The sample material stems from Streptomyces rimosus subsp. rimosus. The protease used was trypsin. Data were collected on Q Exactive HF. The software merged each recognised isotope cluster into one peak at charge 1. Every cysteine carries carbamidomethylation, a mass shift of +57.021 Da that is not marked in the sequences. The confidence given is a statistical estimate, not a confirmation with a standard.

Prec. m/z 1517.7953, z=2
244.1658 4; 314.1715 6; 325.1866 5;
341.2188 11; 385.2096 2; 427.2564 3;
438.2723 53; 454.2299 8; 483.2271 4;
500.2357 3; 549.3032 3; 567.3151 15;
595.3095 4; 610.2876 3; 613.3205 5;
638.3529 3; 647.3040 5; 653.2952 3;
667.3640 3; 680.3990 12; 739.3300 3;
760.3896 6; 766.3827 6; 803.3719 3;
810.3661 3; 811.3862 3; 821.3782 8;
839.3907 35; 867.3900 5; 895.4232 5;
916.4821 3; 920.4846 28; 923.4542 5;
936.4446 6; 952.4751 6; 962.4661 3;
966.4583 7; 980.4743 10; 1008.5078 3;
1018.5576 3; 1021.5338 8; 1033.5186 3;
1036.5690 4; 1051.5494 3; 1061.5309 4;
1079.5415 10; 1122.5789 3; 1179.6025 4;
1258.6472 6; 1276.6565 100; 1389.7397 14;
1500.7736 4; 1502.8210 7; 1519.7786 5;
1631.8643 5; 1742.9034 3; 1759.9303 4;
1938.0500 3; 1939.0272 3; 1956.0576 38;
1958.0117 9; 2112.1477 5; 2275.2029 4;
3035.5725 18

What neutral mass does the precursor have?
The calculation (m/z − 1.00728) × 2 returns 3033.576 Da.

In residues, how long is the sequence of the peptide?
30 residues in total.

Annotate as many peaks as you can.
244.1658 = y2, 341.2188 = y3, 438.2723 = y4, 567.3151 = y5, 638.3529 = y6, 920.4846 = y10, 1021.5338 = y11, 1122.5789 = y12, 1179.6025 = y13, 1276.6565 = y14, 1389.7397 = y15, 1502.8210 = y16, 1631.8643 = y17, 1759.9303 = y18, 1956.0576 = y20, 2112.1477 = y22, 2275.2029 = y23, 314.1715 = b3, 427.2564 = b4, 613.3205 = b6, 760.3896 = b7, 923.4542 = b8, 980.4743 = b9, 1079.5415 = b10, 549.3032 = y5-18, 1258.6472 = y14-18, 1742.9034 = y18-17, 1938.0500 = y20-18, 1939.0272 = y20-17, 595.3095 = b6-18, 962.4661 = b9-18, 1061.5309 = b10-18, 952.4751 = a9, 1051.5494 = a10, 325.1866 = int PVQ, 385.2096 = int AELA, 454.2299 = int PVQE, 680.3990 = int PVQELL

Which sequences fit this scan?
LAELADFYGVPVQELLPGTTPGGAAEPPPK
Posterior probability: 99%